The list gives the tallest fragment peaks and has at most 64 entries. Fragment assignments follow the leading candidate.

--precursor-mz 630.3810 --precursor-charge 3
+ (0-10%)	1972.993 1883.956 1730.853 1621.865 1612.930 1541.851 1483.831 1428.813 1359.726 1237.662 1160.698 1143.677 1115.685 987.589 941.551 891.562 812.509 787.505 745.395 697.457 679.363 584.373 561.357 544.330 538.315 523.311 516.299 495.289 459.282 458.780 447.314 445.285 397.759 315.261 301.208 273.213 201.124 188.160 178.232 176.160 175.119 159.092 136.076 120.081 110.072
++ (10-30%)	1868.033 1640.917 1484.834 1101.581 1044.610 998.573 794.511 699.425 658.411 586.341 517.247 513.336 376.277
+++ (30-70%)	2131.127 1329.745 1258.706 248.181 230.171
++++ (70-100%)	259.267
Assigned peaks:
376.277  y1 +K[+229.1629]
513.336  y2 +H
584.373  y3 +A
697.457  y4 +L
794.511  y5 +P
397.759  y5(2+)
891.562  y6 +P
301.208  b1 +[+229.1629]-A
586.341  b4 +IGD
699.425  b5 +I
812.509  b6 +I
941.551  b7 +E
998.573  b8 +G
273.213  a1
110.072  imm(H)
230.171  whole tag
Sequences that fit:
1. [+229.1629]-AIGDIIEGPPLAHK[+229.1629] - 99%
Mass error: +1.3 ppm
Matched intensity: 26%
Bond coverage: 11 of 13
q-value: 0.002
Source protein: Dihydrolipoyl dehydrogenase (pdhD, P21880)
Order taken from the database: I2-D4

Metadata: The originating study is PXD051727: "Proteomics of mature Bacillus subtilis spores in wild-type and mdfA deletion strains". Species of origin: Bacillus subtilis PY79. Conditions of this sample: strain: PY79; material: mature spores; extract: high pH reversed-phase peptide fraction; fraction: 5. Digested with trypsin. Spectra from Orbitrap Fusion.